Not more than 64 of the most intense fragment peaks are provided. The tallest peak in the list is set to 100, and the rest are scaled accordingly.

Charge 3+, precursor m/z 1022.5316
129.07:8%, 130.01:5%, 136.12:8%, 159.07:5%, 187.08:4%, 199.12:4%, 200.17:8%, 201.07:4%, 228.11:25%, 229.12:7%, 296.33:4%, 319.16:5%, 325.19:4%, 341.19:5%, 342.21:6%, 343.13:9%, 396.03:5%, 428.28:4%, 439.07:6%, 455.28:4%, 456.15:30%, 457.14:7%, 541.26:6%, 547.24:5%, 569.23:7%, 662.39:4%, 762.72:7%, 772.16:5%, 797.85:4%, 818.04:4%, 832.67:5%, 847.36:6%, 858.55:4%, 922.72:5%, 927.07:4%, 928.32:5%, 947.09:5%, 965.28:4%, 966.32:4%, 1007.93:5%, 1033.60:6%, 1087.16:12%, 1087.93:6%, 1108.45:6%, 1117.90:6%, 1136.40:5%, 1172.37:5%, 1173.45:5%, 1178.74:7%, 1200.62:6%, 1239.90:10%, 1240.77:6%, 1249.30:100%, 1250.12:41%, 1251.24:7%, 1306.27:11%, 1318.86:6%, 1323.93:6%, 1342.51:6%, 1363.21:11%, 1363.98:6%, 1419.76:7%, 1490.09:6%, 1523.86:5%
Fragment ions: 319.16: y3, 547.24: y5, 662.39: y6, 847.36: y8, 1087.16: y21^2+, 1200.62: y24^2+, 1249.30: y25^2+, 1363.21: y27^2+, 1419.76: y28^2+, 228.11: b2, 341.19: b3, 456.15: b4, 569.23: b5, 129.07: y1-H2O, 1239.90: y25-H2O^2+, 439.07: b4-NH3, 457.14: b4 isotope
Likeliest peptide: INLDIPGAVAQALREDLGGTVDANN[Deamidated]DITAK (80%); alternatively INLDIPGAVAQALREDLGGTVDAN[Deamidated]NDITAK (5%)
Positional isomers that this scan does not fully resolve.
Measured neutral mass: 3064.573 Da

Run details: Cleaved with trypsin. MS/MS on Orbitrap Fusion, fragmentation by HCD. Fragment masses are of low resolution, good to about 0.5 m/z.